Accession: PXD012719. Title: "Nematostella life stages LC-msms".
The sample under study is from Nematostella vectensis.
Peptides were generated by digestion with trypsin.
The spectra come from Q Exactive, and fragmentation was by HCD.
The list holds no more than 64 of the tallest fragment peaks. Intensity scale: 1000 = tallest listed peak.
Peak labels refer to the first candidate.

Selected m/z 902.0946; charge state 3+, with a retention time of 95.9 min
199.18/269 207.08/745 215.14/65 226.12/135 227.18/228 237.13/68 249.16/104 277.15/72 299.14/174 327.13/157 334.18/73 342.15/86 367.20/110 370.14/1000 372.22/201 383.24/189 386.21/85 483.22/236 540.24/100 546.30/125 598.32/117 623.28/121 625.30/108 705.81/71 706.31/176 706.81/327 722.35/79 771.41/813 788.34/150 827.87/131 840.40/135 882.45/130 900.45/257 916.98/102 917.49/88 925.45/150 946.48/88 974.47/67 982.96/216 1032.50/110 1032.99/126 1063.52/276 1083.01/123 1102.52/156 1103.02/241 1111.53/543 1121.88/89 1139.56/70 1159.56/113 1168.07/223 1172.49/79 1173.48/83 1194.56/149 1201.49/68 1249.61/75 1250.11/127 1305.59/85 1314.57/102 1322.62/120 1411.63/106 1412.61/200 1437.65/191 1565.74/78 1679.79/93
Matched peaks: 207.08 (b1), 226.12 (int. PQ), 237.13 (int. HV), 249.16 (int. YL-CO), 277.15 (int. YL), 334.18 (int. YLG), 342.15 (a2), 370.14 (b2), 383.24 (y3), 386.21 (y6^2), 483.22 (b3), 540.24 (b4), 546.30 (y4), 623.28 (b5-H2O), 625.30 (int. PQYHV), 722.35 (b6-H2O), 771.41 (y6), 840.40 (y13^2), 882.45 (y7-H2O), 900.45 (y7), 925.45 (y15^2), 982.96 (y16^2), 1032.50 (y17^2), 1063.52 (y8), 1083.01 (y18^2), 1102.52 (y19-H2O^2), 1103.02 (y19-NH3^2), 1111.53 (y19^2), 1159.56 (y20-NH3^2), 1168.07 (y20^2), 1194.56 (y9), 1249.61 (y21^2), 1250.11 (y21^2 13C), 1305.59 (y10-NH3), 1322.62 (y10), 1437.65 (y11), 1565.74 (y12), 1679.79 (y13)
Proposed peptides:
  [Carbamyl]-YYLGTVDAVNKDQMYEPQYHVK (0.90)
Modifications: carbamylation on the N-terminus
Chemical formula: C122H178N30O38S
Mass error: -0.7 ppm
Share of listed intensity explained: 69%
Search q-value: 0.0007
Measured neutral mass: 2703.262 Da